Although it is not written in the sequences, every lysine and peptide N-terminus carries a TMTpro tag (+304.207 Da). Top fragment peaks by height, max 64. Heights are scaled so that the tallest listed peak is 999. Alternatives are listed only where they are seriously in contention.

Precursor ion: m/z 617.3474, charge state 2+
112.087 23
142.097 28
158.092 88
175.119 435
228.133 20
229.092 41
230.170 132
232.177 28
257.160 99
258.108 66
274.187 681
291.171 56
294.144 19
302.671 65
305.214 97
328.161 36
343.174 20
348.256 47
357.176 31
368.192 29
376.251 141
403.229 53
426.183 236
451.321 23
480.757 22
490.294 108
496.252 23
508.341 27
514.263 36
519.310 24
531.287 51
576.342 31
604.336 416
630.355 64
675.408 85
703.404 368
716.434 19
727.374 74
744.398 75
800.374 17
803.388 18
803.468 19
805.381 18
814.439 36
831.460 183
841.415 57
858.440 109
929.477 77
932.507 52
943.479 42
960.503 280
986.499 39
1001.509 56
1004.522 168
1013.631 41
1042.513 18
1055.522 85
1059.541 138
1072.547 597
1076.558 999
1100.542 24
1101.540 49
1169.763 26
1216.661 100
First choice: ANNVQEVR (confidence 99%)
PTMs: only the fixed ones
Molecular formula: C45[13C]7H89N15[15N]2O17
Share of listed intensity explained: 55%
From protein: Mitochondrial disaggregase (Clpb, Q60649)
Residues: 144-151
Annotation:
y1 175.119
y2 274.187
y3 403.229
y4 531.287
y5 630.355
y6 744.398
y7 858.440
b1 376.251
b2 490.294
b3 604.336
b4 703.404
b5 831.460
b6 960.503
y1-17 158.092
y2-17 257.160
y4-17 514.263
y6-17 727.374
y7-17 841.415
b5-17 814.439
b6-17 943.479
a1 348.256
a3 576.342
a4 675.408
a5 803.468
a6 932.507
int VQ 228.133
int NN 229.092
int QE 258.108
int NNV 328.161
int VQE 357.176
imm(R-17) 112.087
intact tag 305.214

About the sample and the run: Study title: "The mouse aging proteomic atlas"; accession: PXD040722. Source species: Mus musculus. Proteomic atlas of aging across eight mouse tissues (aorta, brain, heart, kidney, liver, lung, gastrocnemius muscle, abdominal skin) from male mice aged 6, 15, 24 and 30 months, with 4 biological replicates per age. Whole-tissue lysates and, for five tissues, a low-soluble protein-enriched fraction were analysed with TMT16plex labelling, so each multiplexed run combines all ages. Experimental condition: strain: C57BL/6J; genotype: wild type; mixed in run: ages 6, 15, 24 and 30 months. The protease used was trypsin. The data come from Orbitrap Fusion Lumos.